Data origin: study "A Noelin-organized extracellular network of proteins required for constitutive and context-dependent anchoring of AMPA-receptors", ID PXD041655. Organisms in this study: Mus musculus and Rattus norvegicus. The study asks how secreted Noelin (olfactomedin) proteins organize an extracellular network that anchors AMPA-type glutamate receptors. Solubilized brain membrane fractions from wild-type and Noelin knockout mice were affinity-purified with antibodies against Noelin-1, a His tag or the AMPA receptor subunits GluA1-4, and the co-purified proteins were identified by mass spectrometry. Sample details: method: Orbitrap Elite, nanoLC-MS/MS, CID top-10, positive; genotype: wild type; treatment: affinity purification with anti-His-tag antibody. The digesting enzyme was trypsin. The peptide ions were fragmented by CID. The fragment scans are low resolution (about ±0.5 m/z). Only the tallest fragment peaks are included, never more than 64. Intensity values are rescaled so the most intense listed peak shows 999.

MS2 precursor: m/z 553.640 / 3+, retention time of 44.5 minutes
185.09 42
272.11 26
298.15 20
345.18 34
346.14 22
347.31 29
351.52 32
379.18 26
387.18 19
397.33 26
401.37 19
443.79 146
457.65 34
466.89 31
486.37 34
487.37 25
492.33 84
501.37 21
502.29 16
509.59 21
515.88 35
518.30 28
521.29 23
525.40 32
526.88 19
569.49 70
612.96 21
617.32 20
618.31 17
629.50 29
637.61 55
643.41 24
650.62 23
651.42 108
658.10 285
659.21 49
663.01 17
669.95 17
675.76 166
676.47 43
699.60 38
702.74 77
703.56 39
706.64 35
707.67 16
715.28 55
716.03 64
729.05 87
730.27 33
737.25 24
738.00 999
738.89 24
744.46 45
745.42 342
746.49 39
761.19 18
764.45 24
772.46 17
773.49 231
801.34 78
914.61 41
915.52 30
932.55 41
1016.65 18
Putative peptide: LAC[+57.0215]GKLTGISDPVTVK
Conf.: confident
Monoisotopic mass: 1657.9073 Da | Share of listed intensity explained: 58% | Cleavages seen: 10 of 15 | Precursor neutral mass: 1657.898 Da
Assigned peaks:
347.31,y_3
745.42,y_7
629.50,y_12++
658.10,y_13++
738.00,y_14++
773.49,y_15++
185.09,b_2
345.18,b_3
643.41,b_6
744.46,b_7
801.34,b_8
914.61,b_9
501.37,b_10++
525.40,y_5-H2O
729.05,y_14-H2O++
492.33,b_10-H2O++ or y_14+++
746.49,y_7 M+1